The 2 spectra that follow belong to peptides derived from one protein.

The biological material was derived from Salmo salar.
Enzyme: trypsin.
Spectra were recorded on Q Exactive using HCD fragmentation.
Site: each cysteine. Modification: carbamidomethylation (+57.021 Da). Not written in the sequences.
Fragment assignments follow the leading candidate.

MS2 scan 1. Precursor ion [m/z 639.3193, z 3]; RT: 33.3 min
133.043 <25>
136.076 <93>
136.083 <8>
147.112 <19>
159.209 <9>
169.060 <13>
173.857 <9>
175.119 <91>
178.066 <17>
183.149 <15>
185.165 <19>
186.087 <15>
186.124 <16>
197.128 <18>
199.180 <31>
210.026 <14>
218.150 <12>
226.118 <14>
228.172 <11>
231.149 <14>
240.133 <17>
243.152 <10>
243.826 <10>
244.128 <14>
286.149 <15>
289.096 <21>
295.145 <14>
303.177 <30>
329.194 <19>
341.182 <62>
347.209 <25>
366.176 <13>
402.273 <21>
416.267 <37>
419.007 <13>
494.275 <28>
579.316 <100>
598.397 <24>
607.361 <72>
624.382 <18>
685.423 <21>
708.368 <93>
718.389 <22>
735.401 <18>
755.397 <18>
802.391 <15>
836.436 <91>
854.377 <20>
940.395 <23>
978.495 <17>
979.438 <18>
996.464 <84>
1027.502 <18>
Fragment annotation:
- 175.119: y1
- 303.177: y2
- 416.267: y3
- 579.316: y4
- 708.368: y5
- 836.436: y6
- 996.464: y7
- 347.209: b3
- 494.275: b4
- 607.361: b5
- 286.149: y2-NH3
- 979.438: y7-NH3
- 329.194: b3-H2O
- 718.389: b6-NH3
- 186.087: int(QG)
- 289.096: int(QC)
- 295.145: int(FF)
- 133.043: immonium C(cam)
- 136.076: immonium Y
Possible peptides:
1) KAFFLQGQCQEYLQR, 0.99

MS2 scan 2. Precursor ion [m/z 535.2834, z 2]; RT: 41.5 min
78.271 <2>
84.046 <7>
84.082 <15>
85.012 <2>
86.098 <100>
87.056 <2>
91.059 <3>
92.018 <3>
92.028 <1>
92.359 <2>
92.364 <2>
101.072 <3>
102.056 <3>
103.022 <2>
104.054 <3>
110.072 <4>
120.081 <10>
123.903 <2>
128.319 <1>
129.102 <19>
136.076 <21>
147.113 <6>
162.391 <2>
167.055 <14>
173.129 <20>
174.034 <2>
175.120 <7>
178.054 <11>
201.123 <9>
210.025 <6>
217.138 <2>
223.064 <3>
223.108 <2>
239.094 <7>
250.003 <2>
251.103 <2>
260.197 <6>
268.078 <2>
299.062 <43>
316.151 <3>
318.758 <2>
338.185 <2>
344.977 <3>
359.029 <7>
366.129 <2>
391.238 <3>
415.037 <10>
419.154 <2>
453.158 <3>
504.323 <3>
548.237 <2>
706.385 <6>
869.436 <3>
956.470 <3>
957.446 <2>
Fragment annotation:
- 147.113: y1
- 260.197: y2
- 391.238: y3
- 504.323: y4
- 706.385: y6
- 869.436: y7
- 956.470: y8
- 201.123: b2
- 129.102: y1-H2O
- 548.237: b5-H2O
- 173.129: a2
- 223.108: int(SY-CO)
- 251.103: int(SY)
- 316.151: int(SDL)
- 366.129: int(YSD)
- 453.158: int(SYSD)
- 84.082: immonium K-NH3
- 86.098: immonium L/I
- 104.054: immonium M
- 136.076: immonium Y
Possible peptides:
1) ISYSDLMLK, 0.99

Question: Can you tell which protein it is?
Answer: Desmoplakin isoform X1 (dspa, A0A1S3LXV6).